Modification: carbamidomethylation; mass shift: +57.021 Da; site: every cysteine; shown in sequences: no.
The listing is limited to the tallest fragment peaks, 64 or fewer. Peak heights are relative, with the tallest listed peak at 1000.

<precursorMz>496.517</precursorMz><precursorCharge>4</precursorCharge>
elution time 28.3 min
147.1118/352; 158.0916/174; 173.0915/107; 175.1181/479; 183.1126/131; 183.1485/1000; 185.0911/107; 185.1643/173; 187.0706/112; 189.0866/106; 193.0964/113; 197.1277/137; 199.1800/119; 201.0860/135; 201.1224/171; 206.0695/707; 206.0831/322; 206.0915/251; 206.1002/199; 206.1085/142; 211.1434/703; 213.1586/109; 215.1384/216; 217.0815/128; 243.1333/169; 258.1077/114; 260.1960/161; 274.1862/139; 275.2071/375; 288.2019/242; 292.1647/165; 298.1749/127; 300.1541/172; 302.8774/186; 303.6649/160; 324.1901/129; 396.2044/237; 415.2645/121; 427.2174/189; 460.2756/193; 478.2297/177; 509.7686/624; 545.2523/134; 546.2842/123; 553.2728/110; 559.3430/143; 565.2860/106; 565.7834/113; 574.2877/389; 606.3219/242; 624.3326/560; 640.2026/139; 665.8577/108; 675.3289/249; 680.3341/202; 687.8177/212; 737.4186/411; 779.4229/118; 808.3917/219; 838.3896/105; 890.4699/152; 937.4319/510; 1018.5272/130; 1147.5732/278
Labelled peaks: y1 +K at 147.1118, y2 +K at 275.2071, y5 +EGY at 624.3326, y6 +L at 737.4186, b2 +[Delta:H(2)C(2)]-LA at 211.1434, b3 +S at 298.1749, b4 +E at 427.2174, b7^2+ +LNH at 396.2044, b8 +V at 890.4699, b9 +Q at 1018.5272, b9^2+ at 509.7686, b10 +E at 1147.5732, b10^2+ at 574.2877, y5-H2O at 606.3219, y5-H2O^2+ at 303.6649, b10-H2O^2+ at 565.2860, a2 at 183.1485, internal VL-CO at 185.1643, internal EG at 187.0706, internal SE-CO at 189.0866, internal VL at 213.1586, internal EL-CO at 215.1384, internal SE at 217.0815, internal EL at 243.1333, internal QE at 258.1077, internal YK at 292.1647, internal LEG at 300.1541, internal EGYK at 478.2297, b10-H2O^2+ iso1 at 565.7834
Suggested sequence: [Delta:H(2)C(2)]-LASELNHVQEVLEGYKK
Probability correct: 85%
Modified residues: an acetaldehyde adduct on the N-terminus | Calculated mass: 1982.0473 Da | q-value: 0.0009 | Observed mass: 1982.039 Da | Order not fixed by the main ion series: L1-A2, L5-H7, E13-Y15

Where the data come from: The material is from Mus musculus. Sample conditions: genotype: wild type; treatment: anti-MCCA antibody pull-down. The digesting enzyme was trypsin. Fragmentation: HCD; instrument: Q Exactive.